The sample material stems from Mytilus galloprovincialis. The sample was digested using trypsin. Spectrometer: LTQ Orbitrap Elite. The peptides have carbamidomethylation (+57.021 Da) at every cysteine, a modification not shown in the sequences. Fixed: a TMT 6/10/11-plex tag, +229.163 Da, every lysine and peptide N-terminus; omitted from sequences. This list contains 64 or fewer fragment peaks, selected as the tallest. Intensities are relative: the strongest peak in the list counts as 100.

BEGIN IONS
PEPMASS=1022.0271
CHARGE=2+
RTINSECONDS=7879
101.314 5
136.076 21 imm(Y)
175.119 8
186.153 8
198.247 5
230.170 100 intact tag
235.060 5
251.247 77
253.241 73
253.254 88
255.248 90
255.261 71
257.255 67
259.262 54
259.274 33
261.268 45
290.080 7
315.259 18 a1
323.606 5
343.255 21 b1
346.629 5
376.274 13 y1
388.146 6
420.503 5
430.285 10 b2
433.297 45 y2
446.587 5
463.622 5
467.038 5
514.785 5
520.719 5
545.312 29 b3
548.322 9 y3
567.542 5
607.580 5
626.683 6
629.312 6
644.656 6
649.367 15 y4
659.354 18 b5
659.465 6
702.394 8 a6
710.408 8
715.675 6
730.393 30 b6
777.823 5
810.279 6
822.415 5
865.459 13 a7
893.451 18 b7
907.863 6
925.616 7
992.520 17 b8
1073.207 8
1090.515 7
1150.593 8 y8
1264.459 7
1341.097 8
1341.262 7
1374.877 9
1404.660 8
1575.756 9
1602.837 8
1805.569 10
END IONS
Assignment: LSDGGAYVCEITN[Deamidated]GK
Certainty: 0.99
Mods: deamidation on N13 | Chemical formula: C82[13C]8H145N19[15N]2O30S | Mass error: +0.0 ppm | Explained intensity: 32% | Backbone bonds with an ion: 11 of 14 | Precursor neutral mass: 2042.040 Da | Residues whose order the peaks leave open: C9-I11